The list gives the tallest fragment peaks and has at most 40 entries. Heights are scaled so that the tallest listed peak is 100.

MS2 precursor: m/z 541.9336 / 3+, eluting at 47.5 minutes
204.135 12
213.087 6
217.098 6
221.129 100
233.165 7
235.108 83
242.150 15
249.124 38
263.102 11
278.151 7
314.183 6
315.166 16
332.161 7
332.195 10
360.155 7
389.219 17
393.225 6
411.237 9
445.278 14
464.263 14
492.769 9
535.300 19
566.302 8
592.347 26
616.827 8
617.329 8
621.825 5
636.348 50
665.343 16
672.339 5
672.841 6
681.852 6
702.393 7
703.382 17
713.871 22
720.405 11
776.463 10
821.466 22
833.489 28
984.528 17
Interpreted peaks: 393.225 -> y3 | 464.263 -> y4 | 535.300 -> y5 | 636.348 -> y6 | 821.466 -> y7 | 411.237 -> y7++ | 984.528 -> y8 | 492.769 -> y8++ | 566.302 -> y9++ | 616.827 -> y10++ | 263.102 -> b2 | 672.339 -> y11-H2O++ | 672.841 -> y11-NH3++ | 235.108 -> a2 | 617.329 -> y10++ M+1
Candidate peptides: {"DFETFYK(cam)TAAFAR": "fairly confident, 90%"}
Modified residues: carbamidomethylation on K7
Elemental formula: C76H106N18O22
Precursor mass error: +3.7 ppm
Bonds covered: 9 of 12
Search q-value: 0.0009

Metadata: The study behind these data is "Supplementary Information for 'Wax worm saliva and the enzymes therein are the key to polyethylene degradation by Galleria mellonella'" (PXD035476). Sample species: Galleria mellonella. Sample details: material: saliva; time: larva; medium: beeswax. Protease for the digest: trypsin. Data were collected on Q Exactive HF.